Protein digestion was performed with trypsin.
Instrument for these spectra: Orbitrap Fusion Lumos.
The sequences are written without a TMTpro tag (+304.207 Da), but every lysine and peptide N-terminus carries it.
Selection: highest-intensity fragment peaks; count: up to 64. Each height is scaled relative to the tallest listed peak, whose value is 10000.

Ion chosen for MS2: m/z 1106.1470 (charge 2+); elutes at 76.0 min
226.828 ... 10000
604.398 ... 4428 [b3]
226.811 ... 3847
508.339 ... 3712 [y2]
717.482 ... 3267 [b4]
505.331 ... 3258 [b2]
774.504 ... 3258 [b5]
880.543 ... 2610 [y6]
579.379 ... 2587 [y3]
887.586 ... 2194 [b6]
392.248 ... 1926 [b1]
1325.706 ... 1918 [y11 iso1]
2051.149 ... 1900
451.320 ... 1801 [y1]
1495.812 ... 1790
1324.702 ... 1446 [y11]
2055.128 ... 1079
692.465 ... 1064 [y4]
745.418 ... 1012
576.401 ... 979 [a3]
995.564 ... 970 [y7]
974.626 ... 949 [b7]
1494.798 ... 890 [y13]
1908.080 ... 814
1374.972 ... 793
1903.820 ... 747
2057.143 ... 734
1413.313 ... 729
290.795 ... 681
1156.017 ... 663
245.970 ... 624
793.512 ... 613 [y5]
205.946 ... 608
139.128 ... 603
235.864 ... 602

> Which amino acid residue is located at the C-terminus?
It is lysine (K).

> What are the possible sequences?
{"SLVLGISGGQDSTLAGK": 0.99}

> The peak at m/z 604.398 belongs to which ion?
That peak, m/z 604.398, is b3: the first 3 residues (SLV), charge 1+.

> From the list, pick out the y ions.
y1, y2, y3, y4, y5, y6, y7, y11 and y13.

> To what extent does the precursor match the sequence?
Taking 1106.1456 as the calculated m/z, the error equals +1.2 ppm.

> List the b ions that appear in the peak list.
b1, b2, b3, b4, b5, b6 and b7.